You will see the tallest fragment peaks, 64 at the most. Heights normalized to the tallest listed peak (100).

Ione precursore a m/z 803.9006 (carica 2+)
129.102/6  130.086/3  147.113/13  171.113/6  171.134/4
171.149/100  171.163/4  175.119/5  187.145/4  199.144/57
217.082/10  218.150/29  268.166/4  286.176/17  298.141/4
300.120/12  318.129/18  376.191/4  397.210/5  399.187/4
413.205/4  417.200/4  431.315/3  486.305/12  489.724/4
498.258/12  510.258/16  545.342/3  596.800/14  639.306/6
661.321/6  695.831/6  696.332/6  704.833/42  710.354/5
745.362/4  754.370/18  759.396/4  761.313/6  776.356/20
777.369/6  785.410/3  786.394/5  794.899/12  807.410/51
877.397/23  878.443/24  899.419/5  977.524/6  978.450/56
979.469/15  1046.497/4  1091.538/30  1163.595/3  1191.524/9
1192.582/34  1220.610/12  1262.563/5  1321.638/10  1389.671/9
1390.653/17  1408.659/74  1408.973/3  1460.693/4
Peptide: VVSETITTHEYEAK
Assignment confidence: firm, 99%
Other possibilities: none found
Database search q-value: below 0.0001 | Source protein: Carbohydrate ABC transporter substrate-binding protein, CUT1 family (Pden_4387, A1BAA7) | Species: Paracoccus denitrificans | Stretches of unproven order: Y11-E12
Explained peaks: y1-H2O 129.102, y1-NH3 130.086, y1 147.113, a2 171.149, b2 199.144, int SE 217.082, y2 218.150, b3-H2O 268.166, b3 286.176, int SET-H2O 300.120, int SET 318.129, b4-H2O 397.210, int VSET 417.200, y8++ 489.724, b5-H2O 498.258, y4 510.258, y10++ 596.800, y5 639.306, y11++ 661.321, y12-H2O++ 695.831, y12-NH3++ 696.332, y12++ 704.833, y13-H2O++ 745.362, y13++ 754.370, y6 776.356, precursor-H2O++ 794.899, y7 877.397, y8 978.450, y9 1091.538, y10 1192.582, y11 1321.638, b12 1389.671, y12-H2O 1390.653, y12 1408.659, b13 1460.693
Another precursor seems to contribute: GLSQGGEVAPPSVHDR [z=2] - b2 171.113, y1 175.119, y6 710.354, y7 807.410, y8 878.443, y9 977.524, y12 1220.610

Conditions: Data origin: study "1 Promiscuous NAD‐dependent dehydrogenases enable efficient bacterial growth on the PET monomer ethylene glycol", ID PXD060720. The sample was prepared from Paracoccus denitrificans SD1. Recorded for this sample: material: cells. Peptides were generated by digestion with trypsin. The mass spectrometer used was Orbitrap Exploris 480, with HCD as the fragmentation method.